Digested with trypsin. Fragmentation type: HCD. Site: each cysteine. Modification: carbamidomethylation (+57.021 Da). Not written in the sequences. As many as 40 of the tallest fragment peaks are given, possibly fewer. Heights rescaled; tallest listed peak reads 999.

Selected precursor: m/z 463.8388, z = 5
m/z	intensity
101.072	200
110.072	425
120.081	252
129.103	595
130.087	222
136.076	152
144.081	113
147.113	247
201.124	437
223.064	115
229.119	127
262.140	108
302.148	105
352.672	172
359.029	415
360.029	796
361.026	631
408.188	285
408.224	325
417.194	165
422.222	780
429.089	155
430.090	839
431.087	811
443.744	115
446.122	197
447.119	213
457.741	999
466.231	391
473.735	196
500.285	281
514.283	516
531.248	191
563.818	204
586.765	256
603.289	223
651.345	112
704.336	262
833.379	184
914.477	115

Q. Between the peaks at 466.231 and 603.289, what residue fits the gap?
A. The gap comes to 137.058. The residue that fits is histidine (H), residue mass 137.059.

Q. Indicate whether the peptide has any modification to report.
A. No, none to report.

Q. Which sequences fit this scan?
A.
1) KLTFDTHALVQDLETHGFDK (prob. 99%)

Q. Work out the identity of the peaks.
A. imm Q (101.072), imm H (110.072), imm F (120.081), y1-H2O (129.103), y1-NH3 (130.087), y1 (147.113), internal DL-CO (201.124), internal DL (229.119), y2 (262.140), y5++ (302.148), y6++ (352.672), y7-H2O++ (408.188), y7++ (417.194), b7++ (422.222), b8++ (457.741), y4 (466.231), y8++ (473.735), b9++ (514.283), y9++ (531.248), b10++ (563.818), y10-NH3++ (586.765), y5 (603.289), y6 (704.336), y7 (833.379), b8 (914.477)